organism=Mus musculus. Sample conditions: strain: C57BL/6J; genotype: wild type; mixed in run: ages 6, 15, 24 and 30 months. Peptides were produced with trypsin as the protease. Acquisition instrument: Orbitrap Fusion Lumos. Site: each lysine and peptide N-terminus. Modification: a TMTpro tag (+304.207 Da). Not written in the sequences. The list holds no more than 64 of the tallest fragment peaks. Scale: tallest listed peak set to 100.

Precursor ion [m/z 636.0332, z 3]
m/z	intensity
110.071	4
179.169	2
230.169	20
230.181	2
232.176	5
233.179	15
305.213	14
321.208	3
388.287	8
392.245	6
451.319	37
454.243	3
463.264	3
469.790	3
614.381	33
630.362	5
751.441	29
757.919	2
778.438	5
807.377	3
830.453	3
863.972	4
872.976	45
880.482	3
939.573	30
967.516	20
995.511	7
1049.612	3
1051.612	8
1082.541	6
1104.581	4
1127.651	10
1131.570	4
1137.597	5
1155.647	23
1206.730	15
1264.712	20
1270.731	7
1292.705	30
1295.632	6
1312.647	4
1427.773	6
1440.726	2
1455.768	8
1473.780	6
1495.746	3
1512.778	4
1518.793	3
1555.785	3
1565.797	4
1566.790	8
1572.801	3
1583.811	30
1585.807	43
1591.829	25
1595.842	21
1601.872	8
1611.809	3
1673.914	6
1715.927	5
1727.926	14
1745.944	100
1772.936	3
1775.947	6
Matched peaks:
  451.319 y1
  614.381 y2
  939.573 b3
  1292.705 b6
  751.441 y3
  1155.647 b5
  967.516 y5
  1264.712 a6
  305.213 intact tag
  1127.651 a5
  1455.768 b7
  1082.541 y6
  392.245 b1
  1427.773 a7
  630.362 precursor-NH3+++
  110.071 imm. H
  880.482 y4
  757.919 y7++
Plausible peptides:
* SKDSEHYK	99%
Molecular formula: C66[13C]21H139N15[15N]6O25 | Calculated monoisotopic mass: 1905.0778 Da | Protein: Calsequestrin-1 (Casq1, O09165) | Species: Mus musculus | Neutral mass: 1905.078 Da